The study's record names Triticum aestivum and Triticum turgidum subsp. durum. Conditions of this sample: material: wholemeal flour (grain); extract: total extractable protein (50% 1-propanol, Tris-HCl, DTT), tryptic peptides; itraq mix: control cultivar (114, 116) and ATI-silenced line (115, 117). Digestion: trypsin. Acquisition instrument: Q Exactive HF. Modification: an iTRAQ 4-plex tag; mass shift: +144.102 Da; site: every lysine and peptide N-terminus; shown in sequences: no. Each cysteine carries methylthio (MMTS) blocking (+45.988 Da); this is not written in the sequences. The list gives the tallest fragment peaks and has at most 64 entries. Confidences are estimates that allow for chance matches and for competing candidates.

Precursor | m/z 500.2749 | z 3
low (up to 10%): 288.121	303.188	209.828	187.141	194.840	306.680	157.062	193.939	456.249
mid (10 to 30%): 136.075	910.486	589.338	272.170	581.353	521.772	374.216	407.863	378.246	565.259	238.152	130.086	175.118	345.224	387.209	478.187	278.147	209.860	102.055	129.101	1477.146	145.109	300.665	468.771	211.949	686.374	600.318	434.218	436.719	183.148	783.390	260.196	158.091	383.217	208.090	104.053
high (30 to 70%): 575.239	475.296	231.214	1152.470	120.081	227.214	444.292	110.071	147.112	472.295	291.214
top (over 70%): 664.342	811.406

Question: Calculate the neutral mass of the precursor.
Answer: Multiplying (m/z − 1.00728) by 3 gives a neutral mass of 1497.803 Da.

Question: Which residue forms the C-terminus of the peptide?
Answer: Lysine, written K.

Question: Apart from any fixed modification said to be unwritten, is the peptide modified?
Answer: No modification to report.

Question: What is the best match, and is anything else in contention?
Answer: FGVTDFVNPSK
Certainty: 0.95
Close rivals: none

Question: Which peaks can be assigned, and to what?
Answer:
120.081,immonium F
145.109,cleaved tag
238.152,y3 2+
291.214,y1
378.246,y2
475.296,y3
589.338,y4
664.342,b5
811.406,b6
910.486,b7

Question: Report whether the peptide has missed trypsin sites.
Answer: There are none.

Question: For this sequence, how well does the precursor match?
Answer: -2.8 ppm, based on a calculated m/z of 500.2763.

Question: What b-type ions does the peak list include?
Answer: b5, b6 and b7.